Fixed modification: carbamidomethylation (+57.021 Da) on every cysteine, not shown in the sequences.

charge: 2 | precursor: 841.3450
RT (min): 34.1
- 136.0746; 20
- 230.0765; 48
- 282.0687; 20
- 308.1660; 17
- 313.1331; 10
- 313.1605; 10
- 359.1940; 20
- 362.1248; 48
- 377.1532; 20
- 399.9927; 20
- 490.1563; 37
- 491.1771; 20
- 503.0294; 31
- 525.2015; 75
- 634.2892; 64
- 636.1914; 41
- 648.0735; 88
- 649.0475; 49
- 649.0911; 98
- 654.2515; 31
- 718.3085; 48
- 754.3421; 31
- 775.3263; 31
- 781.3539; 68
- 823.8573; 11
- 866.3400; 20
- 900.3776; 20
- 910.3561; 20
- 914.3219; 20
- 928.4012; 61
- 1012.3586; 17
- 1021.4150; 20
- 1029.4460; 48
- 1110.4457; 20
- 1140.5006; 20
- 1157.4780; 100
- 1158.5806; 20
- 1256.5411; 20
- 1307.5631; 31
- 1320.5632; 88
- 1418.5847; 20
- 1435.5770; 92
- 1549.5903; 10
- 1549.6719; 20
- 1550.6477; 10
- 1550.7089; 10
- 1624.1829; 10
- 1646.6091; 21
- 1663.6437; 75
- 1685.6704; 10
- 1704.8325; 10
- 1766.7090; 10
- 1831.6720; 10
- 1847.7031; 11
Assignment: KFNDEFM(ox)TQYDNN, very strong
Mods: oxidation on M7
Chemical formula: C72H100N18O27S
Intensity explained: 47%
Bond coverage: 8 of 12
Organism: Arabidopsis thaliana
Observed mass: 1680.675 Da
Annotation: imm(Y) (136.0746); y2-NH3 (230.0765); y3 (362.1248); M(ox)TQ internal (377.1532); y4 (525.2015); b5 (634.2892); b11 2+ (718.3085); b12 2+ (775.3263); b6 (781.3539); b7 (928.4012); b8 (1029.4460); b9 (1157.4780); b10 (1320.5632); b11-NH3 (1418.5847); b11 (1435.5770); b12 (1549.6719)

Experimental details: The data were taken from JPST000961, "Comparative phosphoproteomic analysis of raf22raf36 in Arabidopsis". The sample was prepared from Arabidopsis thaliana. Proteins were proteolysed with trypsin. Measurements were performed with TripleTOF 5600 as the instrument.